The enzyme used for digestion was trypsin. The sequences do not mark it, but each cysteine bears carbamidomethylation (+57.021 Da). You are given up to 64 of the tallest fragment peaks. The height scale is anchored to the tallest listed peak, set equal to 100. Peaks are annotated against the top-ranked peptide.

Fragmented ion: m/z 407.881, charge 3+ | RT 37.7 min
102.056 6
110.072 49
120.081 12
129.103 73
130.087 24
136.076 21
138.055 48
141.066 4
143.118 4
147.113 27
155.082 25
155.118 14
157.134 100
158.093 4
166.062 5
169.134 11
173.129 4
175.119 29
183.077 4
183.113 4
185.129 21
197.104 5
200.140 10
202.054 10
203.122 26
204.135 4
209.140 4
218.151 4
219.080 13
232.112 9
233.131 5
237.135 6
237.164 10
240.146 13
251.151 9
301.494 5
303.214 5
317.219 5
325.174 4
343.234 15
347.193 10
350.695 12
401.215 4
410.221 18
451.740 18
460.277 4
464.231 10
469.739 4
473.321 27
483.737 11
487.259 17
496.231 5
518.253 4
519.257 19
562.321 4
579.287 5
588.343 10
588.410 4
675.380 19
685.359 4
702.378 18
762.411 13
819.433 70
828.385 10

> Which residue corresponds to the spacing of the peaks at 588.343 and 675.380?
The spacing of 87.037 matches serine (S), whose residue mass is 87.032.

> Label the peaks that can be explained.
  175.12 y1
  303.21 y2
  473.32 y4
  237.16 y4^2
  588.34 y5
  675.38 y6
  762.41 y7
  819.43 y8
  410.22 y8^2
  483.74 y9^2
  519.26 y10^2
  185.13 b2
  158.09 y1-NH3
  200.14 y3-NH3^2
  401.22 y8-H2O^2
  451.74 y9-CH4SO^2
  487.26 y10-CH4SO^2
  157.13 a2

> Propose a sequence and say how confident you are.
AIAM(ox)GSSDGLKR, 0.99

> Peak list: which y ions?
y1, y2, y4, y5, y6, y7, y8, y9 and y10.

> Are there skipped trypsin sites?
The number of missed sites is 1: after K11.

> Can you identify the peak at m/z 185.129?
m/z 185.129: b2, the first 2 residues (AI), charge 1+.

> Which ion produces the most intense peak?
The annotation at m/z 157.134 is a2, which stands for the first 2 residues (AI), charge 1+, minus CO.